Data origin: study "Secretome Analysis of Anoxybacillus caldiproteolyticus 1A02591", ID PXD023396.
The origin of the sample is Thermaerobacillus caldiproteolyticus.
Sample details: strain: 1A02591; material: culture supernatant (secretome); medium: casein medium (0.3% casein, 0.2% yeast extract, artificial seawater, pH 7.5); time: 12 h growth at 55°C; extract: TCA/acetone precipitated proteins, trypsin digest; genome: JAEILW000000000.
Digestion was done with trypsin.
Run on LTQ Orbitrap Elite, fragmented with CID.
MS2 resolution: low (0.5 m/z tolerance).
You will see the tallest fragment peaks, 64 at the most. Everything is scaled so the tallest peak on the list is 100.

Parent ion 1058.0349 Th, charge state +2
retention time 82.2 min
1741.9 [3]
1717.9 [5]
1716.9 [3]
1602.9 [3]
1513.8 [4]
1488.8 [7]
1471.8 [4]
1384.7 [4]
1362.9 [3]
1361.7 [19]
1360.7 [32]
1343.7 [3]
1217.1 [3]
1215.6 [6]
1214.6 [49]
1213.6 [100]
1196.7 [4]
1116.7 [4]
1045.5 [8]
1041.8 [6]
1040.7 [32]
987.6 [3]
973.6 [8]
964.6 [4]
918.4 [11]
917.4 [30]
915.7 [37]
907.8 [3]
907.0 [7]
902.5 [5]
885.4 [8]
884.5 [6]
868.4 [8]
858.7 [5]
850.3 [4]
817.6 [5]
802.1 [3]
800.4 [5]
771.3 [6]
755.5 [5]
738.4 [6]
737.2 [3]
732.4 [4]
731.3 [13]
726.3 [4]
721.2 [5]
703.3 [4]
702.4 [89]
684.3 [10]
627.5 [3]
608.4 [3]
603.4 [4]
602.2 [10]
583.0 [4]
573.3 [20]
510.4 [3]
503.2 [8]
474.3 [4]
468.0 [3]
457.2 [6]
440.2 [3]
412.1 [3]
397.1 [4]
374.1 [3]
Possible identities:
  GIDLNNQFPAKWEVEQAR, 99%
PTMs: none; Molecular formula: C94H143N27O29; Calculated monoisotopic mass: 2114.0545 Da; Precursor error: +0.4 ppm; Matched intensity: 59%; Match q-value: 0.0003; Organism: Thermaerobacillus caldiproteolyticus; Observed mass: 2114.055 Da
Fragment assignments: 1213.6 (y10), 1214.6 (y10 13C), 915.7 (y15^2), 1360.7 (y11), 917.4 (y7), 1361.7 (y11 13C), 731.3 (y6), 918.4 (y7 13C), 684.3 (b12-NH3^2 or b12-H2O^2), 602.2 (y5), 503.2 (y4), 885.4 (b8-NH3), 1045.5 (y8), 1488.8 (y12), 884.5 (b8-H2O), 738.4 (b7-NH3), 902.5 (b8), 1717.9 (y14 13C), 732.4 (y6 13C), 1513.8 (b13), 1116.7 (y9), 1384.7 (b12), 1471.8 (y12-NH3), 603.4 (y5 13C), 1716.9 (y14), 1741.9 (b15), 737.2 (b7-H2O), 374.1 (y3), 1343.7 (y11-NH3)